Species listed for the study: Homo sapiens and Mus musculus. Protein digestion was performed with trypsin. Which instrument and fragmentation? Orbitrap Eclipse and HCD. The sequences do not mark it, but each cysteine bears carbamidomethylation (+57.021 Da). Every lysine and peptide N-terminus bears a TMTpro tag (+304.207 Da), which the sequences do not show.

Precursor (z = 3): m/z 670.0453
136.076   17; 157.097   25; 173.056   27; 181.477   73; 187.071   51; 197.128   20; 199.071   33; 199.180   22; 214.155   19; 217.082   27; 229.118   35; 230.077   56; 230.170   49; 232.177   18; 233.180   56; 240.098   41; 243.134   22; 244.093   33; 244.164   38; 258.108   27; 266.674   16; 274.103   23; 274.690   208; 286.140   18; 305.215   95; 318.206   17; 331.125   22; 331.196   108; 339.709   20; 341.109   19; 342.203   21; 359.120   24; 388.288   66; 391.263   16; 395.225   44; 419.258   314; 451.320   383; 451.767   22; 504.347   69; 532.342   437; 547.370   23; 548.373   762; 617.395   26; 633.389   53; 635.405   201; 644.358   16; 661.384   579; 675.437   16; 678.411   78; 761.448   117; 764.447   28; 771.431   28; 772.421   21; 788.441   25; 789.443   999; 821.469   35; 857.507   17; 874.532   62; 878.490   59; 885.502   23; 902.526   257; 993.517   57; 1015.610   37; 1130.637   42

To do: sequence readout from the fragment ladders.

The 3+ precursor ion, m/z 670.0453, has neutral mass 2007.114 Da.

y ladder, starting at 19.018 for water plus a proton, read from the C-terminus:
y1 451.320: +432.302 = K(+304.21)
y2 548.373: +97.053 = P
y3 635.405: +87.032 = S
y4 764.447: +129.042 = E
y5 821.469: +57.022 = G
y6 878.490: +57.021 = G
y7 993.517: +115.027 = possibly D
Remainder from the last y ion to MH+: 1014.60 = an unassigned stretch

Start at 1.007 (a proton) and follow the b series from the N-terminus:
b1 419.258: +418.251 = N with the terminal +304.21
b2 532.342: +113.084 = L/I
b3 661.384: +129.042 = E
b4 789.443: +128.059 = Q
b5 902.526: +113.083 = L/I
b6 1015.610: +113.084 = L/I
b7 1130.637: +115.027 = possibly D

These singly charged ions give only part of the sequence: NLEQLL[gap 115.027]GGESPK. Leu and Ile weigh the same, so both are written L.

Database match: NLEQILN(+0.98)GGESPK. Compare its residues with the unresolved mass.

115.027 Da is N(+0.98), whose residues add up to 115.027.
Its calculated mass is 2007.113 Da, and the precursor gives 2007.114.

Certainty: confident
Ions assigned: 173.056 is internal-N(+0.98)G | 187.071 is internal-GE | 199.071 is internal-ES-H2O | 217.082 is internal-ES | 229.118 is internal-LN(+0.98) | 230.077 is internal-N(+0.98)GG | 240.098 is internal-EQ-H2O | 243.134 is internal-LE | 244.093 is internal-GGE | 258.108 is internal-EQ | 274.103 is internal-GES | 274.690 is y2(2+) | 286.140 is internal-LN(+0.98)G | 305.215 is cleaved tag | 318.206 is y3(2+) | 331.125 is internal-GGES | 342.203 is internal-ILN(+0.98) | 359.120 is internal-N(+0.98)GGE | 391.263 is a1 | 419.258 is b1 | 451.320 is y1 | 504.347 is a2 | 532.342 is b2 | 548.373 is y2 | 617.395 is y3-H2O | 633.389 is a3 | 635.405 is y3 | 644.358 is b3-NH3 | 661.384 is b3 | 761.448 is a4 | 764.447 is y4 | 771.431 is b4-H2O | 772.421 is b4-NH3 | 789.443 is b4 | 821.469 is y5 | 874.532 is a5 | 878.490 is y6 | 885.502 is b5-NH3 | 902.526 is b5 | 993.517 is y7 | 1015.610 is b6 | 1130.637 is b7